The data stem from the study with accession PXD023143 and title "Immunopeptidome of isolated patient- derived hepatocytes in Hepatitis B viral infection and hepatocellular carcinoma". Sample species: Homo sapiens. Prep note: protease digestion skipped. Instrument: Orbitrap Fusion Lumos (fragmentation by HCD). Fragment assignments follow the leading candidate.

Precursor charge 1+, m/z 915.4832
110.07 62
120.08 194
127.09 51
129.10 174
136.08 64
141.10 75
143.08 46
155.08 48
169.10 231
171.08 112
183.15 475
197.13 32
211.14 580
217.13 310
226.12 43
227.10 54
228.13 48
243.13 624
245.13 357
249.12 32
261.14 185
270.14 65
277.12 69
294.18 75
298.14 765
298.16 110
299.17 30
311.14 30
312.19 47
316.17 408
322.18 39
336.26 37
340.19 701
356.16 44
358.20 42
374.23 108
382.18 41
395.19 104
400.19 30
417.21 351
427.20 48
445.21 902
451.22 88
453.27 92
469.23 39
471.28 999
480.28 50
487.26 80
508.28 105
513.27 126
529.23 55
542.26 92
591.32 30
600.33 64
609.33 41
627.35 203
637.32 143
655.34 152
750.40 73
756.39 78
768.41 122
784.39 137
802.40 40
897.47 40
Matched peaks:
- y2 +EL, 261.14
- y3 +L, 374.23
- y4 +P, 471.28
- y5 +E, 600.33
- y7 +PA, 768.41
- b2 +FP, 245.13
- b3 +A, 316.17
- b4 +E, 445.21
- b5 +P, 542.26
- b6 +L, 655.34
- b7 +E, 784.39
- y2-H2O, 243.13
- y4-H2O, 453.27
- y7-H2O, 750.40
- b4-H2O, 427.20
- a2, 217.13
- a4, 417.21
- a6, 627.35
- a7, 756.39
- precursor-H2O, 897.47
- internal PA-CO, 141.10
- internal PA, 169.10
- internal PL-CO, 183.15
- internal PL, 211.14
- internal EP, 227.10
- internal PAE, 298.14
- internal EPL-H2O, 322.18
- internal EPL, 340.19
- internal PAEP, 395.19
- internal EPLE, 469.23
- internal PAEPL, 508.28
- internal PAEPLE, 637.32
- imm. F, 120.08
Potential peptides:
* FPAEPLEL: 99%
PTMs: none | Molecular formula: C44H66N8O13 | Theoretical neutral mass: 914.4749 Da | Mass error: +1.1 ppm | Intensity explained: 83% | Cleavages seen: 7 of 7 | Organism: Homo sapiens | Observed mass: 914.476 Da